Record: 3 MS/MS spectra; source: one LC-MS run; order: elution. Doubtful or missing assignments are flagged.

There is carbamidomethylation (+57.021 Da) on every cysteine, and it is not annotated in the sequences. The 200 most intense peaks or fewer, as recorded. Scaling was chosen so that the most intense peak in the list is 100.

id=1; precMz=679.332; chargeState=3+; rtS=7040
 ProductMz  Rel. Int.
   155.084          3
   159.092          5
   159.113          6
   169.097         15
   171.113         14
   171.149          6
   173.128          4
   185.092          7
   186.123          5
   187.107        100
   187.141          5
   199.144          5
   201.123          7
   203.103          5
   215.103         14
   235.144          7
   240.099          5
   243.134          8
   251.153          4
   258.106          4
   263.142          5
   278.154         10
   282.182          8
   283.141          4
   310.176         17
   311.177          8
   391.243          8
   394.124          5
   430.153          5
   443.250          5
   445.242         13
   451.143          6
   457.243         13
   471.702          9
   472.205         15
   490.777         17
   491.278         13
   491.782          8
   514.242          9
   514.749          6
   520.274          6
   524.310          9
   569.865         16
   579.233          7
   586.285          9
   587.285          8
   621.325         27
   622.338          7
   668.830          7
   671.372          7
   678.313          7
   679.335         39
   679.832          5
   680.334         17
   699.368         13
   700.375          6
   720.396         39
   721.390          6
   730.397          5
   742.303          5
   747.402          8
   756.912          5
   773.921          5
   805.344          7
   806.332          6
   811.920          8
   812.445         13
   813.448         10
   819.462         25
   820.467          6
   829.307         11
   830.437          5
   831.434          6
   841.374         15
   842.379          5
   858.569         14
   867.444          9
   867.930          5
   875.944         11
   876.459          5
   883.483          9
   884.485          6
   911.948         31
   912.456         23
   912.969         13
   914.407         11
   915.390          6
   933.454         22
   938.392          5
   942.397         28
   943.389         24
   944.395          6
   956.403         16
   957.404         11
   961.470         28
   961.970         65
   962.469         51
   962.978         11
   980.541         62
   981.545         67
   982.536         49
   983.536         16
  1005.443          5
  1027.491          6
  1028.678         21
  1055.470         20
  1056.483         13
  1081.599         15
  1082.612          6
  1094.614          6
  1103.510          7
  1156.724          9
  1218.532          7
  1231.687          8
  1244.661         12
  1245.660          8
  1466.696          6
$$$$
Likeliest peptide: IGDQEFDHLPALLEFYK at M+1
Probability correct: 0.45
Other possibilities: none in contention
Matched peaks:
- 981.55: y8 iso1
- 961.97: y16++ iso1
- 980.54: y8
- 962.47: y16++ iso2
- 942.40: b8
- 961.47: y16++
- 1055.47: b9
- 490.78: y8++
- 310.18: y2
- 472.21: b8++ iso1
- 171.11: b2
- 457.24: y3
- 491.28: y8++ iso1
- 699.37: y5
- 1056.48: b9 iso1
- 812.45: y6
- 962.98: y16++ iso3
- 813.45: y6 iso1
- 586.29: y4
- 883.48: y7
- 524.31: internal-PALLE
- 471.70: b8++
- 282.18: internal-LPA
- 491.78: y8++ iso2
- 587.29: y4 iso1
- 311.18: y2 iso1
- 671.37: internal-PALLEF
- 668.83: b12++
- 805.34: b7
- 700.38: y5 iso1
- 884.49: y7 iso1
- 430.15: internal-GDQE

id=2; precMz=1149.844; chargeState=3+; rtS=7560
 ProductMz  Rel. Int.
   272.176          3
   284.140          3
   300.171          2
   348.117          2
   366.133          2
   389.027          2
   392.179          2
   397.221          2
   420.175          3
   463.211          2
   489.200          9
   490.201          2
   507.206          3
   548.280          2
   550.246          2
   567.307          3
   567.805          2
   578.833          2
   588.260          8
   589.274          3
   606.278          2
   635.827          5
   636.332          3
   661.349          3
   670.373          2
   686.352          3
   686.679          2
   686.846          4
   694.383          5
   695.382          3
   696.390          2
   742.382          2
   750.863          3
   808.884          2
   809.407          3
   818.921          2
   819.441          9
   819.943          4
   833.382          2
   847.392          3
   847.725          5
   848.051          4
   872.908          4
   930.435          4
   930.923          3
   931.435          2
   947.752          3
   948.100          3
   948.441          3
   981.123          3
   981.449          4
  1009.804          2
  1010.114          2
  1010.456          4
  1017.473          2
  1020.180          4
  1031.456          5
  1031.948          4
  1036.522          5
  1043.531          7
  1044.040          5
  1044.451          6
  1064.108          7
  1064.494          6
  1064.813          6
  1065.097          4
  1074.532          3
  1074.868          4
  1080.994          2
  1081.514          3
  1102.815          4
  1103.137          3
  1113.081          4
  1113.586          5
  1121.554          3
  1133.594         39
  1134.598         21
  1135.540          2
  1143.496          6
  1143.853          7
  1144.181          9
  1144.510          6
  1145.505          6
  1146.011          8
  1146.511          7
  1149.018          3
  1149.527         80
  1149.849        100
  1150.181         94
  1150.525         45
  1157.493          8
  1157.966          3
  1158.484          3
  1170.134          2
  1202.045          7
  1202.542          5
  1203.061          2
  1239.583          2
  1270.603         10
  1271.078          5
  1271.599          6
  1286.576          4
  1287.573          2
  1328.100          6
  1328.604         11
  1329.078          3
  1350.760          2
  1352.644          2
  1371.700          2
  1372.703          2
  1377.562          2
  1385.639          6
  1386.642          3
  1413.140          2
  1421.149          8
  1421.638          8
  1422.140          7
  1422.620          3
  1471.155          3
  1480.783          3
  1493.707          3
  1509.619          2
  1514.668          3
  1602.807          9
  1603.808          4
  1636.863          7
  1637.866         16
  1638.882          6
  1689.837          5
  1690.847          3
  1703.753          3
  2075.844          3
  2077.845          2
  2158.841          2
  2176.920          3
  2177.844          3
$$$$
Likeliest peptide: (carb)-VDYSVWDHIEVSDDEDETHPNIDTASLFR
Probability correct: 0.60
Other possibilities: none in contention
Matched peaks:
- 1149.85: parent+++
- 1150.18: parent+++ iso1
- 1133.59: y10
- 1134.60: y10 iso1
- 1328.60: y23++ iso1
- 1270.60: y22++
- 1144.18: parent-H2O+++ iso1
- 1421.15: y24++
- 1143.85: parent-H2O+++
- 1202.05: y21++
- 1144.51: parent-H2O+++ iso2
- 1328.10: y23++
- 1202.54: y21++ iso1
- 635.83: y11++
- 694.38: y6
- 1031.46: y18++
- 1036.52: y9
- 930.44: y16++
- 872.91: y15++
- 809.41: y7
- 2177.84: b18
- 567.31: y10++
- 1157.97: b19++
- 636.33: y11++ iso1
- 750.86: y13++
- 686.35: y12++
- 695.38: y6 iso1
- 1371.70: y12
- 567.81: y10++ iso1
- 1377.56: b23++
- 1372.70: y12 iso1
- 1080.99: y19++
- 696.39: y6 iso2

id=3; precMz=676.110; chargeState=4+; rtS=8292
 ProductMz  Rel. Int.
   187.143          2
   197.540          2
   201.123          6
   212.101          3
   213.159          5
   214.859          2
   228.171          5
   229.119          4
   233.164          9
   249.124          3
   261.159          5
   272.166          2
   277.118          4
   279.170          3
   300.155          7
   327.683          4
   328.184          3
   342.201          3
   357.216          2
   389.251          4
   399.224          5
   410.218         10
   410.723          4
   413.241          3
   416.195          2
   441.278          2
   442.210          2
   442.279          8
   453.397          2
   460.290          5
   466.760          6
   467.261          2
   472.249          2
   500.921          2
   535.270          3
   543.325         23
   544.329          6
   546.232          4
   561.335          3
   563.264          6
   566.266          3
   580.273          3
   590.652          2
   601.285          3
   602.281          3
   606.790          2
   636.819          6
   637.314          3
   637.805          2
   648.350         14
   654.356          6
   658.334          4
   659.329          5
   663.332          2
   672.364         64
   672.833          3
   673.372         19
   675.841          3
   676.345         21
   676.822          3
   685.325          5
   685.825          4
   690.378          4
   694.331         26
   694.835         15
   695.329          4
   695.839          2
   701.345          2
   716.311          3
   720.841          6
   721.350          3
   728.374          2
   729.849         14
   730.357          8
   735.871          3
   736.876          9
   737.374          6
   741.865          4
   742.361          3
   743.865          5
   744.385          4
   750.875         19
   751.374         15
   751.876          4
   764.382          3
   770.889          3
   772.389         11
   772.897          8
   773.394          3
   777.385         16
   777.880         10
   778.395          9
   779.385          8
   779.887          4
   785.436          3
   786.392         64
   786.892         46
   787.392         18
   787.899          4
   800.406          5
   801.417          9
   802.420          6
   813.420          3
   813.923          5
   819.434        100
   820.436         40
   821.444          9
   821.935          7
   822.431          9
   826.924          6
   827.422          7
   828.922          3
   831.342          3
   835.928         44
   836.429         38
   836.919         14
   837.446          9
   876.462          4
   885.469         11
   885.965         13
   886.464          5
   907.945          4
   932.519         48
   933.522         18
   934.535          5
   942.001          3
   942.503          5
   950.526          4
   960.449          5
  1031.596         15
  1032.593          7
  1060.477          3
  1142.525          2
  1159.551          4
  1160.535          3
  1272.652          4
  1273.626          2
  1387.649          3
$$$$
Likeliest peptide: no confident match

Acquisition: Organism: Cricetulus griseus. Digestion protease: trypsin. Which instrument and fragmentation? Orbitrap Eclipse and HCD.